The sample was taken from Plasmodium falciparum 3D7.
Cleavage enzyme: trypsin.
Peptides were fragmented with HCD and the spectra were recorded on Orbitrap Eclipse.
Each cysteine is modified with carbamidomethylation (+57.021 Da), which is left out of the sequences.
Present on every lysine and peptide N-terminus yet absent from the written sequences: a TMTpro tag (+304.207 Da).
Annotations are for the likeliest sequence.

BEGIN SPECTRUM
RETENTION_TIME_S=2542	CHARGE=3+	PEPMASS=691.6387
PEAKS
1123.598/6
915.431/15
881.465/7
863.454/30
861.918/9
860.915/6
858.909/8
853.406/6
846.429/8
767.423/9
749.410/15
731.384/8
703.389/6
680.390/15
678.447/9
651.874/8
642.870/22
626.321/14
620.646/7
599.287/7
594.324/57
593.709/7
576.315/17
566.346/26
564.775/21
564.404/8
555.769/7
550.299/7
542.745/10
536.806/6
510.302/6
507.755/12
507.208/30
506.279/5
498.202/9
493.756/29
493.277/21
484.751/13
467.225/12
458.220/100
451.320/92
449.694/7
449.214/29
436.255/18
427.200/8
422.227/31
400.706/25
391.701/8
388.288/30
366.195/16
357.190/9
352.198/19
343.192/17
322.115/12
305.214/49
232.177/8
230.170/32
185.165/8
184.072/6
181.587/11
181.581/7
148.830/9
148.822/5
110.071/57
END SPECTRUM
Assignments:
451.320,y1+ +K
566.346,y2+ +D
680.390,y3+ +N
436.255,b1+ +M
493.277,b2+ +G
594.324,b3+ +T
731.384,b4+ +H
366.195,b4++
449.694,b5++ +S[+79.9663]
507.208,b6++ +D
749.410,y4-H3PO4+
863.454,y5-H3PO4+
576.315,b3-H2O+
357.190,b4-H2O++
400.706,b5-H3PO4++
915.431,b6-H3PO4+
458.220,b6-H3PO4++
498.202,b6-H2O++
507.755,b7-H3PO4++
564.775,b8-H3PO4++
703.389,a4+
110.071,imm(H)
305.214,intact tag
Best match: MGTHS[+79.9663]DVNS[+79.9663]NDK, very high, 99%
Mods: phosphorylation on S5 and phosphorylation on S9 | Molecular formula: C66[13C]14H133N19[15N]4O34P2S | Theoretical neutral mass: 2071.8932 Da | Precursor error: +0.5 ppm | Backbone bonds with an ion: 9 of 11 | Protein: Chromatin remodeling protein (PF3D7_1104200, Q8IIW0) | Location: 1051-1062 | Neutral mass: 2071.894 Da | Order not shown by the fragments: V7-S9